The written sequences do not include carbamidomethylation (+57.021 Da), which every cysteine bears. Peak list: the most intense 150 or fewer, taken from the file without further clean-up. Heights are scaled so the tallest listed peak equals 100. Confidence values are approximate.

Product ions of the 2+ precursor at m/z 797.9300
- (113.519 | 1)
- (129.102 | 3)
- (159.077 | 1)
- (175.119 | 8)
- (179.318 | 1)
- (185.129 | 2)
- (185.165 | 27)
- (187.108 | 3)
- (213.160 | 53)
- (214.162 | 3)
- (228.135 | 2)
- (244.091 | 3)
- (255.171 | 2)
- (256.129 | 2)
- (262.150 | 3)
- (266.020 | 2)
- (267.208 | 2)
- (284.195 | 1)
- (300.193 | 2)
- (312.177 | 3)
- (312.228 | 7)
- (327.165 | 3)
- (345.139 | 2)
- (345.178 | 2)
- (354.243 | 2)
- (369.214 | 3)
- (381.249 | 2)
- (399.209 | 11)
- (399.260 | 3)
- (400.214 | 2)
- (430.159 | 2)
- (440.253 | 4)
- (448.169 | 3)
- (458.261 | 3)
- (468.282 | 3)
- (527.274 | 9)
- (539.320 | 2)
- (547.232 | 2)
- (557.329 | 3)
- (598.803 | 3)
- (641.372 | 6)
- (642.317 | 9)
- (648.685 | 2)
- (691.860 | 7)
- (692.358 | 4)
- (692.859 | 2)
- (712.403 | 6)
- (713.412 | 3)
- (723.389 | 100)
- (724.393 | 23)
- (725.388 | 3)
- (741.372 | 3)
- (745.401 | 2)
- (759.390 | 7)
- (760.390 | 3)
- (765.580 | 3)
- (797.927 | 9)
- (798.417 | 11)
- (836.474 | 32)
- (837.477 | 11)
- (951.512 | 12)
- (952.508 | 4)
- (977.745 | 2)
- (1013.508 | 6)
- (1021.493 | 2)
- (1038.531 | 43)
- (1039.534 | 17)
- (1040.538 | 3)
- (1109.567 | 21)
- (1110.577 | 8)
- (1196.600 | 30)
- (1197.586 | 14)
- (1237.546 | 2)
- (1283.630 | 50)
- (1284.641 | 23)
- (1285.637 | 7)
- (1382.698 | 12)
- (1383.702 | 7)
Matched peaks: [(159.077, "internal SA"), (175.119, "y1"), (185.165, "a2"), (187.108, "internal VS"), (213.160, "b2"), (214.162, "b2 iso1"), (228.135, "internal VQ"), (300.193, "internal LVS"), (312.177, "y2"), (312.228, "b3"), (345.178, "internal VSSA"), (381.249, "b4-H2O"), (399.209, "y3"), (399.260, "b4"), (400.214, "y3 iso1"), (468.282, "b5-H2O"), (539.320, "b6-H2O"), (557.329, "b6"), (598.803, "y11^2"), (642.317, "y12^2"), (691.860, "y13^2"), (692.358, "y13^2 iso1"), (692.859, "y13^2 iso2"), (723.389, "y6"), (724.393, "y6 iso1"), (741.372, "b8-H2O"), (759.390, "b8"), (760.390, "b8 iso1"), (797.927, "p^2"), (836.474, "y7"), (837.477, "y7 iso1"), (1038.531, "y9"), (1039.534, "y9 iso1"), (1040.538, "y9 iso2"), (1109.567, "y10"), (1110.577, "y10 iso1"), (1196.600, "y11"), (1283.630, "y12"), (1284.641, "y12 iso1"), (1285.637, "y12 iso2"), (1382.698, "y13"), (1383.702, "y13 iso1")]
Putative peptide: VLVSSASDIPVQSHR 0.99
Elemental formula: C68H115N21O23
Calculated monoisotopic mass: 1593.8475 Da
Error: -1.3 ppm
Cleavages seen: 10 of 14
Source protein: Utrophin (UTRN, P46939)
Species: Homo sapiens
Neutral mass: 1593.845 Da

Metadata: Origin (species): Homo sapiens. Sample conditions: run type: fraction series; strain: Hep3B; material: cells; health: hepatocellular carcinoma; method: Q Exactive, data-dependent LC-MS/MS; fraction: fraction 6. The peptide ions were fragmented by HCD.